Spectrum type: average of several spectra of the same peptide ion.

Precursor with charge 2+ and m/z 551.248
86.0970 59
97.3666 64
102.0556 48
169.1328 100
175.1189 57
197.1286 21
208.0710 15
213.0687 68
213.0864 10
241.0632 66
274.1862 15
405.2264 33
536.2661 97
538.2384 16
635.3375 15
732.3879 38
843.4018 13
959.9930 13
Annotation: 175.1189 (y1); 274.1862 (y2); 405.2264 (y3); 536.2661 (y4); 635.3375 (y5); 732.3879 (y6); 241.0632 (b2); 213.0687 (a2); 169.1328 (internal PV-CO); 197.1286 (internal PV); 102.0556 (immonium E)
Leading candidate: C[Pyro-carbamidomethyl]PEPVMMVR
Estimated confidence: very high, 99%
PTMs: cyclised carbamidomethylation on C1; Theoretical neutral mass: 1100.4817 Da; Matched intensity: 75%; From protein: Sulfur carrier protein TusA (tusA, P0A890); Position in protein: 19-27; Organism: Escherichia coli; Stretches of unproven order: C1-P2

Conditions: Taxon: Escherichia coli. Fragmentation used: HCD.